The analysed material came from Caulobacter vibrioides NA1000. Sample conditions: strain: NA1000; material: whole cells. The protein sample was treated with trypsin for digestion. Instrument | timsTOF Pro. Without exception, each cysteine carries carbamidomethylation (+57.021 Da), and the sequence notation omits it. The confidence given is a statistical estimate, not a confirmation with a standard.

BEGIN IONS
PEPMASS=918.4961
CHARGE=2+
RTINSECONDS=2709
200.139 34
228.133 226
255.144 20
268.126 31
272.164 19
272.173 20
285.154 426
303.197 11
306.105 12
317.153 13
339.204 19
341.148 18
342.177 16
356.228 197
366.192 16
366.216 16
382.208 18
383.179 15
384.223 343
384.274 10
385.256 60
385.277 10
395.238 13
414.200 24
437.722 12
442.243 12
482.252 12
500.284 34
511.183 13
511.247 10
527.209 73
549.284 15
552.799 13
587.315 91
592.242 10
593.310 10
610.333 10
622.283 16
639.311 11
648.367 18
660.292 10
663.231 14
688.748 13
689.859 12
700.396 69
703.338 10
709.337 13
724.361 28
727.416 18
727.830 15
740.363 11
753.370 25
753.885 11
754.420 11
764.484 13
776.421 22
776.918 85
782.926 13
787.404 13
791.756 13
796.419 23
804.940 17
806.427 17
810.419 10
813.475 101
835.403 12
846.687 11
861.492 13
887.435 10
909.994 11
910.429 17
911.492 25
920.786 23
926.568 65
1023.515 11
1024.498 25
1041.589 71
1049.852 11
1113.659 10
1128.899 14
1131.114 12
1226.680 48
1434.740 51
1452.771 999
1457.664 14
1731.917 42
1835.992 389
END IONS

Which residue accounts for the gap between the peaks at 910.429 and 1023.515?
With a residue mass of 113.084, leucine or isoleucine (L/I) matches the gap of 113.086.

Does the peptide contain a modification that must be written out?
None to report.

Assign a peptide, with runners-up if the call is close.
{"NLGVPENADILLSDLPR": 0.99}

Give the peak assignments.
200.139 a(2)+; 228.133 b(2)+; 255.144 y(2)-NH3+; 268.126 b(3)-NH3+; 272.173 y(2)+; 285.154 b(3)+; 341.148 PEN internal; 356.228 a(4)+; 366.216 b(4)-H2O+; 384.223 b(4)+; 385.256 y(3)+; 414.200 NADI internal; 500.284 y(4)+; 527.209 PENAD internal; 587.315 y(5)+; 700.396 y(6)+; 724.361 b(7)+; 776.421 y(14)++; 796.419 y(15)-NH3++; 804.940 y(15)++; 813.475 y(7)+; 861.492 y(16)++; 909.994 p-NH3++; 910.429 b(9)+; 926.568 y(8)+; 1023.515 b(10)+; 1041.589 y(9)+; 1226.680 y(11)+; 1434.740 y(13)-H2O+; 1452.771 y(13)+; 1835.992 p+

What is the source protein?
histidine kinase (CCNA_02967, A0A0H3CBZ2), residues 187 to 203.

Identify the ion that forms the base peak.
The ion observed at m/z 1452.771 is y(13)+. It represents the last 13 residues (PENADILLSDLPR), charge 1+.

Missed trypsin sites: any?
No site was missed.